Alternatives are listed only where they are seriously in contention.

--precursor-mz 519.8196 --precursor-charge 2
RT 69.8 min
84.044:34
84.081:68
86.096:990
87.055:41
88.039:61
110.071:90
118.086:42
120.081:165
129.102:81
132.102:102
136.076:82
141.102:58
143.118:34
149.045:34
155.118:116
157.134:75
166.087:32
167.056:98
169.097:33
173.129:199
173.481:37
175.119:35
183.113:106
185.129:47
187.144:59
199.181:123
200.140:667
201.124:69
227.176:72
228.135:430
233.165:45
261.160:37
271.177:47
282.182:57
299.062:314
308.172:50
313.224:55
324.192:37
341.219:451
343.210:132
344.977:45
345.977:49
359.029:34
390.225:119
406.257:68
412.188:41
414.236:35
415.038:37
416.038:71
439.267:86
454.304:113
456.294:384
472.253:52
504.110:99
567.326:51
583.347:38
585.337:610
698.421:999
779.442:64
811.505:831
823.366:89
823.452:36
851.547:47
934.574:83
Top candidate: NLLIEPARI
Posterior probability: 0.99
PTMs: none | Calculated monoisotopic mass: 1037.6233 Da | Mass error: +1.3 ppm | Intensity explained: 67% | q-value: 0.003 | Taxon: Homo sapiens | Residues the ladder does not order: N1-L2, P6-R8
Peak annotations:
84.04  imm(E-H2O)
86.10  imm(L/I)
87.06  a1
132.10  y1
141.10  int PA-CO
169.10  int PA
199.18  int LL-CO
200.14  a2
227.18  int LL
228.14  b2
271.18  y2-NH3
313.22  a3
324.19  b3-NH3
341.22  b3
406.26  y7²⁺
439.27  y4-NH3
454.30  b4
456.29  y4
567.33  y5-H2O
583.35  b5
585.34  y5
698.42  y6
811.51  y7

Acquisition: The sample was sourced from Homo sapiens. The sample: run type: fraction series; strain: SK-N-MC expressing HLA-A*02:01; material: cells; health: Ewing sarcoma; treatment: interferon gamma; dose: 100 IU/mL; time: 24 h; extract: HLA class I peptides (bb7.2 immunoprecipitation); fraction: 4. The peptides were not produced by a protease digestion step. Instrument: Orbitrap Fusion; fragmentation: HCD.